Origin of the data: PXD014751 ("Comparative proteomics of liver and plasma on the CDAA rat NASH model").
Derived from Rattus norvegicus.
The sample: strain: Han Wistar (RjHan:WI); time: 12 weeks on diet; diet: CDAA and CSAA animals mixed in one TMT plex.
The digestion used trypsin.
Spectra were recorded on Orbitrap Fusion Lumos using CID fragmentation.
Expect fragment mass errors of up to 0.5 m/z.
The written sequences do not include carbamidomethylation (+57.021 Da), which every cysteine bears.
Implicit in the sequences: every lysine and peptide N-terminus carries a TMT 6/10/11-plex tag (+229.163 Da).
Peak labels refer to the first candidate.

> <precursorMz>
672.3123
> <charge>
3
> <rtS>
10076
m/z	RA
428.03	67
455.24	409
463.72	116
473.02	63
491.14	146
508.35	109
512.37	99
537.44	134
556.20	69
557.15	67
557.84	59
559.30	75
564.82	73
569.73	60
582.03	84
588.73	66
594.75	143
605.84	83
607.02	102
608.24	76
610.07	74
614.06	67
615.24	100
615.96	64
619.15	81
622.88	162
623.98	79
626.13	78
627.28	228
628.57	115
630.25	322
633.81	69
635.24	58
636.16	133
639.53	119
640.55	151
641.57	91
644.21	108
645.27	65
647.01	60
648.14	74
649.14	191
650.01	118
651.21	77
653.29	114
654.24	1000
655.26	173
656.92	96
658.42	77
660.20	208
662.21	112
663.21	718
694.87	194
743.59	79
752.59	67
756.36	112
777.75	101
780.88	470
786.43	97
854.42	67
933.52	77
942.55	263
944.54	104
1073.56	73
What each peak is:
m/z 455.24: y4
m/z 512.37: y5 +G
m/z 627.28: y6 +D
m/z 756.36: y7 +E
m/z 658.42: b4
m/z 786.43: b5 +Q
m/z 944.54: b7 +SA
m/z 1073.56: b8 +E
m/z 537.44: b8++
m/z 594.75: b9++ +D
m/z 630.25: b10++ +A
m/z 694.87: b11++ +E
m/z 752.59: b12++ +D
m/z 780.88: b13++ +G
m/z 942.55: y9 or b16++
Putative peptide: IGEEQSAEDAEDGPPEL, fairly confident, 90%
Modified residues: only the fixed ones
Chemical formula: C81[13C]4H132N19[15N]O36
Calculated mass: 2013.9218 Da
Error: -3.3 ppm
Share of listed intensity explained: 31%
Source protein: Histone-binding protein RBBP7 (Rbbp7, Q71UF4)
Protein positions: 349-365
Measured neutral mass: 2013.915 Da